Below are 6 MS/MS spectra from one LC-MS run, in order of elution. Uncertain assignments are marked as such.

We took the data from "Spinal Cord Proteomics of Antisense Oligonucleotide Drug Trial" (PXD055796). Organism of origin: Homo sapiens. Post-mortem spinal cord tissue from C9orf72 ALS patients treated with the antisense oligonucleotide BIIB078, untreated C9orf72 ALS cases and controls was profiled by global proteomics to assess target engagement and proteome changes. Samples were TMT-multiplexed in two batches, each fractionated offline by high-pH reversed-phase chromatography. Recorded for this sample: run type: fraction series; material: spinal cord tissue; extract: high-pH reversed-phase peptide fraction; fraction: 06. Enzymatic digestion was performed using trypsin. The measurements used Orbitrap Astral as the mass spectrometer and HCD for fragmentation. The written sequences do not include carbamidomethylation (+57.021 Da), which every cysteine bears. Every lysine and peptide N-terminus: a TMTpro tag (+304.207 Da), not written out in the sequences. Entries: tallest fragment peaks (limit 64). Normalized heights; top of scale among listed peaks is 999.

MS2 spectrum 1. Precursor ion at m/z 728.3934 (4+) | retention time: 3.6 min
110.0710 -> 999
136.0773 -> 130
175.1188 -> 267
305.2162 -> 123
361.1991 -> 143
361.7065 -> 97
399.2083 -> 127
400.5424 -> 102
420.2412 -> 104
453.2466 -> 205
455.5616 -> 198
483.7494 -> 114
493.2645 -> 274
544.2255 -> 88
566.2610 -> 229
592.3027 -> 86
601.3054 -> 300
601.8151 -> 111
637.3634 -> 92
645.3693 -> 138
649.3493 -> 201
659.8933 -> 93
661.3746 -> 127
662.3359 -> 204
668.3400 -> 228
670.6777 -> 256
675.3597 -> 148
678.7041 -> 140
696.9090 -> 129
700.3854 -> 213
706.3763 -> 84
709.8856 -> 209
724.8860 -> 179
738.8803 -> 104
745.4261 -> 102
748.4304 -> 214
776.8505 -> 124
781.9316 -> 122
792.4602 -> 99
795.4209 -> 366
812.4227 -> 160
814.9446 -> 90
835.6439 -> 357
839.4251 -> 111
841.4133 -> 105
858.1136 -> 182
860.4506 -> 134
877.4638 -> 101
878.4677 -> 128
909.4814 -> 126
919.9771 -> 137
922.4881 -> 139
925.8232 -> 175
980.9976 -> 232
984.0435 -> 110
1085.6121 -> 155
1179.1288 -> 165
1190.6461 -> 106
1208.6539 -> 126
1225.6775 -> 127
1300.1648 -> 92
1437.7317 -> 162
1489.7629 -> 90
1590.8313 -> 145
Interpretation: DPASHPGPHYLLPPIHEVIHSHR
How sure: 99%
Annotation:
110.0710 -> 999 = imm H
136.0773 -> 130 = imm Y
175.1188 -> 267 = y1
305.2162 -> 123 = tag ion
361.1991 -> 143 = none
361.7065 -> 97 = none
399.2083 -> 127 = y3
400.5424 -> 102 = none
420.2412 -> 104 = b1
453.2466 -> 205 = none
455.5616 -> 198 = none
483.7494 -> 114 = b7^2
493.2645 -> 274 = none
544.2255 -> 88 = none
566.2610 -> 229 = none
592.3027 -> 86 = none
601.3054 -> 300 = none
601.8151 -> 111 = none
637.3634 -> 92 = none
645.3693 -> 138 = none
649.3493 -> 201 = y5
659.8933 -> 93 = none
661.3746 -> 127 = none
662.3359 -> 204 = none
668.3400 -> 228 = none
670.6777 -> 256 = none
675.3597 -> 148 = b4
678.7041 -> 140 = b16^3
696.9090 -> 129 = none
700.3854 -> 213 = y18^3
706.3763 -> 84 = none
709.8856 -> 209 = none
724.8860 -> 179 = none
738.8803 -> 104 = b11^2
745.4261 -> 102 = none
748.4304 -> 214 = y6
776.8505 -> 124 = none
781.9316 -> 122 = none
792.4602 -> 99 = none
795.4209 -> 366 = b12^2
812.4227 -> 160 = b5
814.9446 -> 90 = none
835.6439 -> 357 = none
839.4251 -> 111 = none
841.4133 -> 105 = none
858.1136 -> 182 = none
860.4506 -> 134 = y7-17
877.4638 -> 101 = y7
878.4677 -> 128 = none
909.4814 -> 126 = b6
919.9771 -> 137 = none
922.4881 -> 139 = none
925.8232 -> 175 = none
980.9976 -> 232 = none
984.0435 -> 110 = none
1085.6121 -> 155 = none
1179.1288 -> 165 = b19-18^2
1190.6461 -> 106 = none
1208.6539 -> 126 = none
1225.6775 -> 127 = none
1300.1648 -> 92 = b21^2
1437.7317 -> 162 = none
1489.7629 -> 90 = none
1590.8313 -> 145 = none

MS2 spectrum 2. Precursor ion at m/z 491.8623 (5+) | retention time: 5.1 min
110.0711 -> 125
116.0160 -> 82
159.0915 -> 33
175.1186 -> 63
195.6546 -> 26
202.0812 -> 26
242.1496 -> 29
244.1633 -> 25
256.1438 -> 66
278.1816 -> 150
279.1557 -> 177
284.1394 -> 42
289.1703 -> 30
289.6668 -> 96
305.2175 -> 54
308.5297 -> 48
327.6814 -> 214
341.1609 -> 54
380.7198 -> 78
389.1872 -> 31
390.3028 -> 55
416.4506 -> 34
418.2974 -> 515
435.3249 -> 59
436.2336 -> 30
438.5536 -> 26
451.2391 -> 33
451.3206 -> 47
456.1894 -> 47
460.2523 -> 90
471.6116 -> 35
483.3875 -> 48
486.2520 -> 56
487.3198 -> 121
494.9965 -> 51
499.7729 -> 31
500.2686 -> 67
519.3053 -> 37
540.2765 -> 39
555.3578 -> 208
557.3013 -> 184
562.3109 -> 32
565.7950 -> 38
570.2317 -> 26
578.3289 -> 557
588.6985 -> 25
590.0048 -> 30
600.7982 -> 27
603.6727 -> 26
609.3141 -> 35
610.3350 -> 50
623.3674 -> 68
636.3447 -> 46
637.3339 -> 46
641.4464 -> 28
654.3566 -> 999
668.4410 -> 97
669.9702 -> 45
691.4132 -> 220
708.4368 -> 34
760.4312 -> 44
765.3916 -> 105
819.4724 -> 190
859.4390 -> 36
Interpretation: LHIPWGDNSNQQHGDK picked at isotope +1
How sure: 99%
Annotation:
110.0711 -> 125 = imm H
116.0160 -> 82 = none
159.0915 -> 33 = imm W
175.1186 -> 63 = none
195.6546 -> 26 = none
202.0812 -> 26 = none
242.1496 -> 29 = none
244.1633 -> 25 = none
256.1438 -> 66 = none
278.1816 -> 150 = b2^2
279.1557 -> 177 = none
284.1394 -> 42 = none
289.1703 -> 30 = none
289.6668 -> 96 = none
305.2175 -> 54 = none
308.5297 -> 48 = none
327.6814 -> 214 = none
341.1609 -> 54 = int PWG
380.7198 -> 78 = y4^2
389.1872 -> 31 = none
390.3028 -> 55 = a1
416.4506 -> 34 = none
418.2974 -> 515 = b1
435.3249 -> 59 = none
436.2336 -> 30 = y5-17^2
438.5536 -> 26 = none
451.2391 -> 33 = none
451.3206 -> 47 = y1
456.1894 -> 47 = int PWGD
460.2523 -> 90 = none
471.6116 -> 35 = none
483.3875 -> 48 = none
486.2520 -> 56 = none
487.3198 -> 121 = none
494.9965 -> 51 = none
499.7729 -> 31 = y6-18^2
500.2686 -> 67 = y6-17^2
519.3053 -> 37 = none
540.2765 -> 39 = none
555.3578 -> 208 = b2
557.3013 -> 184 = none
562.3109 -> 32 = b7^2
565.7950 -> 38 = y7^2
570.2317 -> 26 = int PWGDN
578.3289 -> 557 = none
588.6985 -> 25 = none
590.0048 -> 30 = none
600.7982 -> 27 = y8-17^2
603.6727 -> 26 = none
609.3141 -> 35 = y8^2
610.3350 -> 50 = b8-18^2
623.3674 -> 68 = y3
636.3447 -> 46 = none
637.3339 -> 46 = none
641.4464 -> 28 = none
654.3566 -> 999 = none
668.4410 -> 97 = b3
669.9702 -> 45 = none
691.4132 -> 220 = none
708.4368 -> 34 = none
760.4312 -> 44 = y4
765.3916 -> 105 = none
819.4724 -> 190 = none
859.4390 -> 36 = none

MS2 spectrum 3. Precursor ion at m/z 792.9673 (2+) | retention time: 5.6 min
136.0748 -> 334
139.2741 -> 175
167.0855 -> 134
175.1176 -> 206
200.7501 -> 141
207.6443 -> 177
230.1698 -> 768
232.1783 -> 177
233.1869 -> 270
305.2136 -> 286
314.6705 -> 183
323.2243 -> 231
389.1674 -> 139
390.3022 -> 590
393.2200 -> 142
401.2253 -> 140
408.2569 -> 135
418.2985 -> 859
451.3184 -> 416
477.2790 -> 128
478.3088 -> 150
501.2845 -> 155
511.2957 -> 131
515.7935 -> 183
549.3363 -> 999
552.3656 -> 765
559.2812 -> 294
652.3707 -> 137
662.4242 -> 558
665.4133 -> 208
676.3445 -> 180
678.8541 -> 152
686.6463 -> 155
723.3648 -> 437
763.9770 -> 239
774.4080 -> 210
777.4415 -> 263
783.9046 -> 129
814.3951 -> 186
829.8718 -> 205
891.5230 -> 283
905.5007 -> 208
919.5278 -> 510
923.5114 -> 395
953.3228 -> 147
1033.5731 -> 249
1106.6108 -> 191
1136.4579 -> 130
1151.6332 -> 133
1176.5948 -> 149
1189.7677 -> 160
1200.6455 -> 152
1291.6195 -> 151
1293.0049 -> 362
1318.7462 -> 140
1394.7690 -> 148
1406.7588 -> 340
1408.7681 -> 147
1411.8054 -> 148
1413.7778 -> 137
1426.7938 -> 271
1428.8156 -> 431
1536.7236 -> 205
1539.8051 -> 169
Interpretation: LMIEQNTK
How sure: 98%
Annotation:
136.0748 -> 334 = none
139.2741 -> 175 = none
167.0855 -> 134 = none
175.1176 -> 206 = none
200.7501 -> 141 = none
207.6443 -> 177 = none
230.1698 -> 768 = none
232.1783 -> 177 = none
233.1869 -> 270 = none
305.2136 -> 286 = tag ion
314.6705 -> 183 = none
323.2243 -> 231 = none
389.1674 -> 139 = none
390.3022 -> 590 = a1
393.2200 -> 142 = none
401.2253 -> 140 = none
408.2569 -> 135 = none
418.2985 -> 859 = b1
451.3184 -> 416 = y1
477.2790 -> 128 = none
478.3088 -> 150 = none
501.2845 -> 155 = none
511.2957 -> 131 = none
515.7935 -> 183 = none
549.3363 -> 999 = b2
552.3656 -> 765 = y2
559.2812 -> 294 = none
652.3707 -> 137 = none
662.4242 -> 558 = b3
665.4133 -> 208 = none
676.3445 -> 180 = none
678.8541 -> 152 = none
686.6463 -> 155 = none
723.3648 -> 437 = none
763.9770 -> 239 = none
774.4080 -> 210 = none
777.4415 -> 263 = y4-17
783.9046 -> 129 = none
814.3951 -> 186 = none
829.8718 -> 205 = none
891.5230 -> 283 = a5
905.5007 -> 208 = y5-18
919.5278 -> 510 = b5
923.5114 -> 395 = y5
953.3228 -> 147 = none
1033.5731 -> 249 = b6
1106.6108 -> 191 = none
1136.4579 -> 130 = none
1151.6332 -> 133 = none
1176.5948 -> 149 = none
1189.7677 -> 160 = none
1200.6455 -> 152 = none
1291.6195 -> 151 = none
1293.0049 -> 362 = none
1318.7462 -> 140 = none
1394.7690 -> 148 = none
1406.7588 -> 340 = none
1408.7681 -> 147 = none
1411.8054 -> 148 = none
1413.7778 -> 137 = none
1426.7938 -> 271 = none
1428.8156 -> 431 = none
1536.7236 -> 205 = none
1539.8051 -> 169 = none

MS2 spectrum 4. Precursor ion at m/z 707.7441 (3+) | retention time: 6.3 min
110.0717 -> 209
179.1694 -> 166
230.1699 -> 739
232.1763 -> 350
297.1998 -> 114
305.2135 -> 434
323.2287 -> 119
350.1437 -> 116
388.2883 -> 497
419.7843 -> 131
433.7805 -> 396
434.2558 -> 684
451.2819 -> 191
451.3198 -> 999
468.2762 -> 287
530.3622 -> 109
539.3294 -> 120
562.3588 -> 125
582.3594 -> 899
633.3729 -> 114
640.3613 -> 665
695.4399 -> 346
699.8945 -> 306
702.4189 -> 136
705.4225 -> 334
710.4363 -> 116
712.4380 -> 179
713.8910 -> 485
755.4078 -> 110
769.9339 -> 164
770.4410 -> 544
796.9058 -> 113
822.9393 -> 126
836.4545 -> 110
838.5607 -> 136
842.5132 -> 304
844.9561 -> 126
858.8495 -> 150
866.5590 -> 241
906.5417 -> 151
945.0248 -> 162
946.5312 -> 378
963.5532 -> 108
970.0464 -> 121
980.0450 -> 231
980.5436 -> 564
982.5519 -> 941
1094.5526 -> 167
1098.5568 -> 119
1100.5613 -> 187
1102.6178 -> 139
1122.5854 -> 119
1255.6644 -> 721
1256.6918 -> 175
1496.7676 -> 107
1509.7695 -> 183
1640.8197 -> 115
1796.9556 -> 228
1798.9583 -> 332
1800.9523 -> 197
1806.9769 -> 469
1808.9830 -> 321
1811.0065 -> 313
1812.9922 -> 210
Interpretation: EKAT[Dehydrated]GDIYAMK
How sure: 60%
Annotation:
110.0717 -> 209 = none
179.1694 -> 166 = none
230.1699 -> 739 = none
232.1763 -> 350 = none
297.1998 -> 114 = none
305.2135 -> 434 = tag ion
323.2287 -> 119 = none
350.1437 -> 116 = none
388.2883 -> 497 = none
419.7843 -> 131 = none
433.7805 -> 396 = b2^2
434.2558 -> 684 = b1
451.2819 -> 191 = none
451.3198 -> 999 = y1
468.2762 -> 287 = none
530.3622 -> 109 = none
539.3294 -> 120 = b5^2
562.3588 -> 125 = none
582.3594 -> 899 = y2
633.3729 -> 114 = none
640.3613 -> 665 = none
695.4399 -> 346 = none
699.8945 -> 306 = none
702.4189 -> 136 = none
705.4225 -> 334 = none
710.4363 -> 116 = none
712.4380 -> 179 = none
713.8910 -> 485 = none
755.4078 -> 110 = none
769.9339 -> 164 = none
770.4410 -> 544 = b9^2
796.9058 -> 113 = none
822.9393 -> 126 = none
836.4545 -> 110 = none
838.5607 -> 136 = a2
842.5132 -> 304 = none
844.9561 -> 126 = none
858.8495 -> 150 = none
866.5590 -> 241 = b2
906.5417 -> 151 = none
945.0248 -> 162 = none
946.5312 -> 378 = none
963.5532 -> 108 = none
970.0464 -> 121 = none
980.0450 -> 231 = none
980.5436 -> 564 = none
982.5519 -> 941 = none
1094.5526 -> 167 = none
1098.5568 -> 119 = none
1100.5613 -> 187 = none
1102.6178 -> 139 = none
1122.5854 -> 119 = none
1255.6644 -> 721 = y9
1256.6918 -> 175 = none
1496.7676 -> 107 = none
1509.7695 -> 183 = none
1640.8197 -> 115 = none
1796.9556 -> 228 = none
1798.9583 -> 332 = none
1800.9523 -> 197 = none
1806.9769 -> 469 = none
1808.9830 -> 321 = none
1811.0065 -> 313 = none
1812.9922 -> 210 = none

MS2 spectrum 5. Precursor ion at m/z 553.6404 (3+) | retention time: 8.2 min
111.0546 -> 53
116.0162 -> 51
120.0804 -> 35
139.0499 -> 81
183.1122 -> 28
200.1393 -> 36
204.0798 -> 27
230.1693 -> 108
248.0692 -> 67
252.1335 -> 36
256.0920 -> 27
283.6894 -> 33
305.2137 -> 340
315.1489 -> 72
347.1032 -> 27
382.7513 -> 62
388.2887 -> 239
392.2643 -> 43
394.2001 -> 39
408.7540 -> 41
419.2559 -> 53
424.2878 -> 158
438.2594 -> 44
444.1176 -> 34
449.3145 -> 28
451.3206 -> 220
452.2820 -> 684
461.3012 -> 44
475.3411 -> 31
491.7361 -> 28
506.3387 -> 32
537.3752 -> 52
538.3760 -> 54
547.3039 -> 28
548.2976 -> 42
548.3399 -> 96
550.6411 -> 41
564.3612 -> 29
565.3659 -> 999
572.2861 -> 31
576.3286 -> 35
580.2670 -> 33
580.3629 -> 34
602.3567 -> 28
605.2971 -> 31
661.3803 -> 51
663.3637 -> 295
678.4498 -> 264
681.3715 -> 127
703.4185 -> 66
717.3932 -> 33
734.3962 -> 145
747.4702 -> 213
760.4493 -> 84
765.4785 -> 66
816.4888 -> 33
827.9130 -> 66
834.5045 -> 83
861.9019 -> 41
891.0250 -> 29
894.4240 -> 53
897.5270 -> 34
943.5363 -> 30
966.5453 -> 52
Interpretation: FILSCADD[Dehydrated]K
How sure: 80%
Not ruled out: FILSCAD[Dehydrated]DK (10%)
Annotation, taking the likeliest candidate:
111.0546 -> 53 = none
116.0162 -> 51 = none
120.0804 -> 35 = imm F
139.0499 -> 81 = none
183.1122 -> 28 = none
200.1393 -> 36 = none
204.0798 -> 27 = none
230.1693 -> 108 = none
248.0692 -> 67 = int SC
252.1335 -> 36 = none
256.0920 -> 27 = none
283.6894 -> 33 = none
305.2137 -> 340 = tag ion
315.1489 -> 72 = none
347.1032 -> 27 = int CAD
382.7513 -> 62 = none
388.2887 -> 239 = none
392.2643 -> 43 = none
394.2001 -> 39 = none
408.7540 -> 41 = none
419.2559 -> 53 = none
424.2878 -> 158 = a1
438.2594 -> 44 = none
444.1176 -> 34 = int CADD[Dehydrated]
449.3145 -> 28 = none
451.3206 -> 220 = y1
452.2820 -> 684 = b1
461.3012 -> 44 = none
475.3411 -> 31 = none
491.7361 -> 28 = none
506.3387 -> 32 = none
537.3752 -> 52 = a2
538.3760 -> 54 = none
547.3039 -> 28 = none
548.2976 -> 42 = none
548.3399 -> 96 = y2
550.6411 -> 41 = none
564.3612 -> 29 = none
565.3659 -> 999 = b2
572.2861 -> 31 = none
576.3286 -> 35 = none
580.2670 -> 33 = none
580.3629 -> 34 = none
602.3567 -> 28 = none
605.2971 -> 31 = none
661.3803 -> 51 = none
663.3637 -> 295 = y3
678.4498 -> 264 = b3
681.3715 -> 127 = none
703.4185 -> 66 = none
717.3932 -> 33 = none
734.3962 -> 145 = y4
747.4702 -> 213 = b4-18
760.4493 -> 84 = none
765.4785 -> 66 = b4
816.4888 -> 33 = none
827.9130 -> 66 = none
834.5045 -> 83 = none
861.9019 -> 41 = none
891.0250 -> 29 = none
894.4240 -> 53 = y5
897.5270 -> 34 = none
943.5363 -> 30 = none
966.5453 -> 52 = none

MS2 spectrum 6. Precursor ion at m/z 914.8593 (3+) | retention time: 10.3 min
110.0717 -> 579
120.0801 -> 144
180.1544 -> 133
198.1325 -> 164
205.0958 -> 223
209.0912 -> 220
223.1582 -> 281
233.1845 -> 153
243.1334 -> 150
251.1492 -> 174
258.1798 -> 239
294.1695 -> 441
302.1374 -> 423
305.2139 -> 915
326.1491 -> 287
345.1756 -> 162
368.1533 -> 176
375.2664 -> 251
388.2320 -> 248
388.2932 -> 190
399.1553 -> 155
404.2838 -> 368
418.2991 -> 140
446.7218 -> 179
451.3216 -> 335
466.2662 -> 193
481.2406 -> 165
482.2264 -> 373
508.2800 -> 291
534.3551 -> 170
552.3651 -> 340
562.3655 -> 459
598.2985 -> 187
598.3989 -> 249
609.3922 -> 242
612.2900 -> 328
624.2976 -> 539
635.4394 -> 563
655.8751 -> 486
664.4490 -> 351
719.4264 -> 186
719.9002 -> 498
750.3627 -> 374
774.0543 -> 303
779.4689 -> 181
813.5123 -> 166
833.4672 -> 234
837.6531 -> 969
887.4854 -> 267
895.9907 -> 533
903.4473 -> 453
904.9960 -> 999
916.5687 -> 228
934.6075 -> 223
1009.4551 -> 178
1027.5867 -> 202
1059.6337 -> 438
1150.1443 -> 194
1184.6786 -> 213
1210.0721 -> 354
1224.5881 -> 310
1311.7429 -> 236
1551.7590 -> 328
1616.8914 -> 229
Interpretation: LVSN[Deamidated]NILHNQQELPTALTK
How sure: 90%
Annotation:
110.0717 -> 579 = imm H
120.0801 -> 144 = none
180.1544 -> 133 = none
198.1325 -> 164 = none
205.0958 -> 223 = none
209.0912 -> 220 = none
223.1582 -> 281 = none
233.1845 -> 153 = none
243.1334 -> 150 = none
251.1492 -> 174 = none
258.1798 -> 239 = none
294.1695 -> 441 = none
302.1374 -> 423 = int VSN[Deamidated]
305.2139 -> 915 = tag ion
326.1491 -> 287 = none
345.1756 -> 162 = none
368.1533 -> 176 = none
375.2664 -> 251 = none
388.2320 -> 248 = none
388.2932 -> 190 = none
399.1553 -> 155 = none
404.2838 -> 368 = none
418.2991 -> 140 = b1
446.7218 -> 179 = none
451.3216 -> 335 = y1
466.2662 -> 193 = none
481.2406 -> 165 = none
482.2264 -> 373 = none
508.2800 -> 291 = none
534.3551 -> 170 = y2-18
552.3651 -> 340 = y2
562.3655 -> 459 = none
598.2985 -> 187 = none
598.3989 -> 249 = none
609.3922 -> 242 = none
612.2900 -> 328 = none
624.2976 -> 539 = none
635.4394 -> 563 = none
655.8751 -> 486 = b9^2
664.4490 -> 351 = none
719.4264 -> 186 = b4
719.9002 -> 498 = b10^2
750.3627 -> 374 = none
774.0543 -> 303 = none
779.4689 -> 181 = none
813.5123 -> 166 = none
833.4672 -> 234 = b5
837.6531 -> 969 = none
887.4854 -> 267 = none
895.9907 -> 533 = b13-18^2
903.4473 -> 453 = none
904.9960 -> 999 = b13^2
916.5687 -> 228 = y6-18
934.6075 -> 223 = y6
1009.4551 -> 178 = none
1027.5867 -> 202 = none
1059.6337 -> 438 = b7
1150.1443 -> 194 = none
1184.6786 -> 213 = none
1210.0721 -> 354 = none
1224.5881 -> 310 = none
1311.7429 -> 236 = none
1551.7590 -> 328 = none
1616.8914 -> 229 = none